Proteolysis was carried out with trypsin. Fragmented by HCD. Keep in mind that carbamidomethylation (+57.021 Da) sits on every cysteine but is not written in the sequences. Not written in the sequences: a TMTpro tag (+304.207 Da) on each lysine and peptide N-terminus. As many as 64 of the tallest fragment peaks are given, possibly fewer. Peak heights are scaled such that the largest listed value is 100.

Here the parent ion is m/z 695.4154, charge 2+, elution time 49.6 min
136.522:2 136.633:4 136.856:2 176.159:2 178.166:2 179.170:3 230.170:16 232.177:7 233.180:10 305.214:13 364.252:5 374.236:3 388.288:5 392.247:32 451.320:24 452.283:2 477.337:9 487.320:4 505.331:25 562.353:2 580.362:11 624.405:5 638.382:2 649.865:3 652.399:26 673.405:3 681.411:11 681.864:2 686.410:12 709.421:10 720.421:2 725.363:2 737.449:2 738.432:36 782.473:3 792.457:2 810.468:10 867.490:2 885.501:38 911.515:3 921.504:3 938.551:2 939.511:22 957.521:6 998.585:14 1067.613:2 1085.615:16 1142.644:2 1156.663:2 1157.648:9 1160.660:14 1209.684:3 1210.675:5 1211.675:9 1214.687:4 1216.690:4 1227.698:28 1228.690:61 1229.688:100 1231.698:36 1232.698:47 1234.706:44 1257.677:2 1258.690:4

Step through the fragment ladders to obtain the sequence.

The precursor m/z of 695.4154 at charge 2+ translates to a neutral mass of 1388.816 Da.

Start at 19.018 (water plus a proton) and follow the y series from the C-terminus:
y1 451.320: +432.302 = K(+304.21)
y2 580.362: +129.042 = E
y3 681.411: +101.049 = T
y4 738.432: +57.021 = G
y5 885.501: +147.069 = F
y6 998.585: +113.084 = L/I
Last y -> MH+ (whole peptide): 391.24 = S with the terminal +304.21

The b-ion series, read from the N-terminus, with a start of 1.007 (one proton):
b1 392.247: +391.240 = S with the terminal +304.21
b2 505.331: +113.084 = L/I
b3 652.399: +147.068 = F
b4 709.421: +57.022 = G
b5 810.468: +101.047 = T
b6 939.511: +129.043 = E
End of the b ladder to MH+ - H2O: 432.30 = K(+304.21)

The peptide in the match is SIFGTEK, at 1388.816 Da by calculation. The ladders do not distinguish L from I.

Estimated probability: 0.99
Matched peaks: 305.214 (tag ion), 364.252 (a1), 392.247 (b1), 451.320 (y1), 477.337 (a2), 487.320 (b2-H2O), 505.331 (b2), 562.353 (y2-H2O), 580.362 (y2), 624.405 (a3), 652.399 (b3), 681.411 (y3), 686.410 (parent-H2O++), 709.421 (b4), 720.421 (y4-H2O), 738.432 (y4), 782.473 (a5), 792.457 (b5-H2O), 810.468 (b5), 867.490 (y5-H2O), 885.501 (y5), 911.515 (a6), 921.504 (b6-H2O), 939.511 (b6), 998.585 (y6)